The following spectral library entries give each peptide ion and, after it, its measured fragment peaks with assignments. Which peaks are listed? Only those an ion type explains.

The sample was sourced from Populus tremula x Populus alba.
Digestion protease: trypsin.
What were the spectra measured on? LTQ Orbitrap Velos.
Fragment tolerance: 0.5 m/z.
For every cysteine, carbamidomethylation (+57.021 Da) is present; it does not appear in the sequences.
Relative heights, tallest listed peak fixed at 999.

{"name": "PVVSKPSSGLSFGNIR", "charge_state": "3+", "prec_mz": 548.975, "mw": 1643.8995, "mz_values": [725.15, 693.51, 459.33, 774.73, 606.37, 197.12, 477.03, 520.45, 675.64, 694.45, 169.14, 511.43, 460.31, 1134.73, 607.40, 952.57, 296.22, 863.56], "intensity_values": [999, 321, 318, 191, 191, 163, 151, 126, 123, 118, 103, 95, 72, 70, 62, 54, 52, 50], "ion": ["y14++", "y6", "y4", "y15++", "y5", "b2", "b10++", "b11++", "y13++", "y6 iso1", "a2", "b5", "y4 iso1", "y11", "y5 iso1", "b10", "b3", "y8"]}
How sure: almost certain

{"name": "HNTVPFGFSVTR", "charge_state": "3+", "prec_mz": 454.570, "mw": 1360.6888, "mz_values": [462.26, 666.40, 377.24, 753.40, 494.21, 609.34, 276.16, 648.35, 275.17, 667.46, 305.26, 696.39, 754.45, 534.97, 252.09, 697.38, 591.36, 610.37, 485.43], "intensity_values": [999, 631, 520, 472, 445, 345, 273, 256, 253, 245, 244, 235, 211, 209, 173, 123, 115, 111, 97], "ion": ["y4", "y6", "b7++", "b7", "b9++", "y5", "y2", "y6-H2O", "b5++", "y6 iso1", "y5++", "b6", "b7 iso1", "b10-H2O++", "b2", "b6 iso1", "y5-H2O", "y5 iso1", "b9-H2O++"]}
How sure: almost certain